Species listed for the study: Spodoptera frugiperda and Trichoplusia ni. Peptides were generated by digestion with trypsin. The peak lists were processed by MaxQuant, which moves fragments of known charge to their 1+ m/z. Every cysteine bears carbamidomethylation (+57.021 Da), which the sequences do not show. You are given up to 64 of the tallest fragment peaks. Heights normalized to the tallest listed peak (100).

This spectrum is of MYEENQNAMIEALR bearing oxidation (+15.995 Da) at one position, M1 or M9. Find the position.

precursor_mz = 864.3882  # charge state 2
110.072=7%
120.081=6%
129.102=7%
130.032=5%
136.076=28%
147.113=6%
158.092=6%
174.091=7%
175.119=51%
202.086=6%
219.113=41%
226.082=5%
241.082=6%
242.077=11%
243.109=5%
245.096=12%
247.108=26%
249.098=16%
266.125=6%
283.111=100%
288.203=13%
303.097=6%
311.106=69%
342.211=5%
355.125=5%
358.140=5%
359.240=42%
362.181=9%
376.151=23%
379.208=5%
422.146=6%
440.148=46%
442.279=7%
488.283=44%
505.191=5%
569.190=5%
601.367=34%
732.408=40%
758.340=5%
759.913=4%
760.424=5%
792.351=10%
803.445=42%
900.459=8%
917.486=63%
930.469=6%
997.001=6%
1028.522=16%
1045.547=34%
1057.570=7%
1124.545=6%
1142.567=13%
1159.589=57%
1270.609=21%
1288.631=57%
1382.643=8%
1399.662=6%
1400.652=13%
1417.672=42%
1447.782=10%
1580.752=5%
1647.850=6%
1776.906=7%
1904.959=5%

Putting the modification on M1 matches b2 at 311.106, y8 at 917.486 and y11 at 1288.631; putting it on M9 does not. The site turns out to be M1: M[Oxidation]YEENQNAMIEALR.

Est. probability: 99%
Annotation:
Imm-Y 136.076
y1-NH3 158.092
y1 175.119
internal NQ 243.109
b2-CH4SO 247.108
a2 283.111
y2 288.203
b2 311.106
y3-NH3 342.211
y3 359.240
b3-CH4SO 376.151
b3 440.148
y4 488.283
b4-CH4SO 505.191
b4 569.190
y5 601.367
y6 732.408
y7 803.445
y8-NH3 900.459
y8 917.486
y9-NH3 1028.522
y9 1045.547
y10-NH3 1142.567
y10 1159.589
y11 1288.631
y12-H2O 1399.662
y12-NH3 1400.652
y12 1417.672